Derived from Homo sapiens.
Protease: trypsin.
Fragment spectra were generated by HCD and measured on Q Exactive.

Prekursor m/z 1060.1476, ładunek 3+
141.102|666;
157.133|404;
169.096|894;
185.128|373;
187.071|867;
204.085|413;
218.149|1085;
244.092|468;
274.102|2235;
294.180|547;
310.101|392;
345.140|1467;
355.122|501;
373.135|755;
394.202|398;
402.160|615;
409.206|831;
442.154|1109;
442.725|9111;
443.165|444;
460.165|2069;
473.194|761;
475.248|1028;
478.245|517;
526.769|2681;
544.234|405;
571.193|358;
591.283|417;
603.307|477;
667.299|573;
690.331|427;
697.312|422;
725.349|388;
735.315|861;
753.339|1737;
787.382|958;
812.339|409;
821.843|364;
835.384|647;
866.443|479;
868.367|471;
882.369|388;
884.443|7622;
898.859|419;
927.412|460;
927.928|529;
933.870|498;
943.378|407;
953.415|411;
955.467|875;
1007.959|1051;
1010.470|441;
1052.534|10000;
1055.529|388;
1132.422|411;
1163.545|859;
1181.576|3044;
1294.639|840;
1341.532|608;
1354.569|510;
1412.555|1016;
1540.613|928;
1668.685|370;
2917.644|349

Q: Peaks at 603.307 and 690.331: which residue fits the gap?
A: Delta = 87.024; match: serine (S) (residue mass 87.032).

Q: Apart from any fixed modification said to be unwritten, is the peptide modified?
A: Yes, list deamidation on N9.

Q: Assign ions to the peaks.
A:
y(2): 218.149
y(5): 475.248
y(6): 603.307
y(7): 690.331
y(8): 787.382
y(8) 2+: 394.202
y(9): 884.443
y(9) 2+: 442.725
y(10) 2+: 478.245
y(11): 1052.534
y(11) 2+: 526.769
y(12): 1181.576
y(12) 2+: 591.283
b(2): 187.071
b(3): 244.092
b(4): 373.135
b(5): 460.165
b(8): 753.339
b(9): 868.367
b(14): 1341.532
y(9)-H2O: 866.443
y(22)-H2O 2+: 1010.470
b(4)-H2O: 355.122
b(5)-H2O: 442.154
a(4): 345.140
int(PA-CO): 141.102
int(AI-CO): 157.133
int(PA): 169.096
int(AI): 185.128
int(GES): 274.102
int(PPV): 294.180
int(PPVN(+0.98)): 409.206

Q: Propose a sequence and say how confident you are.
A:
1. GEGESPPVN(+0.98)GTDEAAGATGDAIEPAPPSQGAEAK (98%)

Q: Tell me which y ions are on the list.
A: y2, y5, y6, y7, y8, y9, y10, y11 and y12.

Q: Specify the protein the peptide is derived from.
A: MARCKS-related protein (MARCKSL1, P49006), residues 44 to 77.